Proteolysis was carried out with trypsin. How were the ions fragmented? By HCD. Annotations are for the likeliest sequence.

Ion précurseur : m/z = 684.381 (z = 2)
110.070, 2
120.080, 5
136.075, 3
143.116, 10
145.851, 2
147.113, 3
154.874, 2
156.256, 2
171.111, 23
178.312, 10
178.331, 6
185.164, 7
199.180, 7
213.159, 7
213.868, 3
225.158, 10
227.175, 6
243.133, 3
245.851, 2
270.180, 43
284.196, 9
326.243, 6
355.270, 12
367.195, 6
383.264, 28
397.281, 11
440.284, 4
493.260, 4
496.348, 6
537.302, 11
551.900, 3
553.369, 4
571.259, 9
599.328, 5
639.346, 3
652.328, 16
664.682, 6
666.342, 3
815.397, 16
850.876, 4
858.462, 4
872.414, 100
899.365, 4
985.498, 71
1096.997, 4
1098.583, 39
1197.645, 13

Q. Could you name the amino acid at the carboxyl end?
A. Lysine, symbol K.

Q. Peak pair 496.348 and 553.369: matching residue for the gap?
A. With a residue mass of 57.021, glycine (G) matches the gap of 57.021.

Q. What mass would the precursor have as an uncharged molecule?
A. Multiplying (m/z − 1.00728) by 2 gives a neutral mass of 1366.747 Da.

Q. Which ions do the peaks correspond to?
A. 147.11 = y1, 367.20 = y3, 537.30 = y5, 652.33 = y6, 815.40 = y7, 872.41 = y8, 985.50 = y9, 1098.58 = y10, 1197.65 = y11, 599.33 = y11²⁺, 171.11 = b2, 270.18 = b3, 383.26 = b4, 496.35 = b5, 553.37 = b6, 143.12 = a2, 355.27 = a4, 185.16 = internal VL-CO, 199.18 = internal LI-CO, 213.16 = internal VL, 227.18 = internal LI, 284.20 = internal AVL, 326.24 = internal VLI, 397.28 = internal AVLI, 136.08 = immonium Y

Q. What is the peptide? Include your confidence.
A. VAVLIGYN(+0.98)GIGYK (0.99)

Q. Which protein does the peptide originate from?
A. tRNA pseudouridine synthase 1 (Rt10032_c03g1626, A0A511KB73, Rhodotorula toruloides), residues 992 to 1004; number of other genes with the same peptide: 2.

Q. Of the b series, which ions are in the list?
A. b2, b3, b4, b5 and b6.

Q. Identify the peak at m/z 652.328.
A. Assignment for m/z 652.328: y6, i.e. the last 6 residues (NGIGYK), charge 1+.